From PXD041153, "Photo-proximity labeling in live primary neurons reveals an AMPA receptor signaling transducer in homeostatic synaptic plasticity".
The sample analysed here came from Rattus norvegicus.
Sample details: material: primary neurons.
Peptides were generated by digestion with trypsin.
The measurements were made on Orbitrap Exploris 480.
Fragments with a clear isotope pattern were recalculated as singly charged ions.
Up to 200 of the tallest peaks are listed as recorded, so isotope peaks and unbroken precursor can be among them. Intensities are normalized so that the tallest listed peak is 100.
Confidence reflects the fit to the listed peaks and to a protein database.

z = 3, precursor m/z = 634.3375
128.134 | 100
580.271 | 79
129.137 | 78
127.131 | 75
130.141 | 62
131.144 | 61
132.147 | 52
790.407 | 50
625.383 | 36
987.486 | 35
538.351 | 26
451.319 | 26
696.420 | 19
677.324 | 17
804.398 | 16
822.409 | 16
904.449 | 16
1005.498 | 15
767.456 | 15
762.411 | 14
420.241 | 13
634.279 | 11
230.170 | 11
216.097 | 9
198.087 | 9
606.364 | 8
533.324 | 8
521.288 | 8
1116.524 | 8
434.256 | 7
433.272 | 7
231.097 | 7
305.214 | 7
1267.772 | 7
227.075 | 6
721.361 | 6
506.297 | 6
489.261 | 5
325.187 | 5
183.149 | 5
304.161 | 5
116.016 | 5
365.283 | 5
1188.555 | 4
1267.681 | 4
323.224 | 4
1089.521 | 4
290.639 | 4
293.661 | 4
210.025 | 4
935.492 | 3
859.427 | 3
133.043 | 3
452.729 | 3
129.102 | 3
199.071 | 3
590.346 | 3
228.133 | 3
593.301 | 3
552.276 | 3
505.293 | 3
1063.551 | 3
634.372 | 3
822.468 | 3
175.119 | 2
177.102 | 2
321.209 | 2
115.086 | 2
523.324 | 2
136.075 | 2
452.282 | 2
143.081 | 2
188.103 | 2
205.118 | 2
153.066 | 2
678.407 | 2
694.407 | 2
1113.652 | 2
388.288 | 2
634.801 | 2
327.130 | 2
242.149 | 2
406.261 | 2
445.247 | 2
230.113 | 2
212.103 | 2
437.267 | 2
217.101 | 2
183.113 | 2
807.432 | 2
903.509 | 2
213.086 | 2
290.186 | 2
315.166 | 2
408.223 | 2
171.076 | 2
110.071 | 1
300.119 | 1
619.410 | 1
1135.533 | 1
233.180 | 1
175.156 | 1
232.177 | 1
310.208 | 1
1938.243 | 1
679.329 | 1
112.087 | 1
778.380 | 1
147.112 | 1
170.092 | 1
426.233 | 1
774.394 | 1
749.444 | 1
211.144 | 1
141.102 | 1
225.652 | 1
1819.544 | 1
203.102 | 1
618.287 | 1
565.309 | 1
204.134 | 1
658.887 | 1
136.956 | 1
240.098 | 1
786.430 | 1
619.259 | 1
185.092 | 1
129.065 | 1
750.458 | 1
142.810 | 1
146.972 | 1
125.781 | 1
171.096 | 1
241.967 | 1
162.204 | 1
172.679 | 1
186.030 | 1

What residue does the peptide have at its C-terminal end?
K (lysine).

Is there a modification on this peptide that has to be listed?
Yes. Present: a TMTpro tag on the N-terminus, carbamidomethylation on C2 and a TMTpro tag on K12.

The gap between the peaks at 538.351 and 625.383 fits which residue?
It works out to 87.032, which fits serine (S) (residue mass 87.032).

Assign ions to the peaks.
128.134 -> tag reporter | 580.271 -> b2 | 129.137 -> tag reporter | 127.131 -> tag reporter | 130.141 -> tag reporter | 131.144 -> tag reporter | 132.147 -> tag reporter | 790.407 -> b4 | 625.383 -> y3 | 987.486 -> b6-H2O | 538.351 -> y2 | 451.319 -> y1 | 696.420 -> y4 | 677.324 -> b3 | 904.449 -> b5 | 1005.498 -> b6 | 767.456 -> y5 | 762.411 -> a4 | 420.241 -> b1 | 216.097 -> internal-NT | 198.087 -> internal-NT-H2O | 1116.524 -> b7-H2O | 231.097 -> internal-TE | 305.214 -> cleaved tag | 325.187 -> internal-PLN | 183.149 -> internal-PL-CO | 1188.555 -> b8-NH3 | 133.043 -> imm. C(cam) | 228.133 -> internal-LN | 552.276 -> a2 | 115.086 -> internal-AA-CO | 143.081 -> internal-AA | 188.103 -> internal-NT-CO | 678.407 -> y4-H2O | 230.113 -> internal-AAS | 212.103 -> internal-AAS-H2O | 217.101 -> internal-NT iso1 | 213.086 -> internal-TE-H2O | 426.233 -> internal-PLNT | 749.444 -> y5-H2O | 211.144 -> internal-PL | 203.102 -> internal-TE-CO

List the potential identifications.
(tmtpro)-DC(cam)PLNTEAASSK(tmtpro)
Confidence: 99%

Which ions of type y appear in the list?
y1, y2, y3, y4 and y5.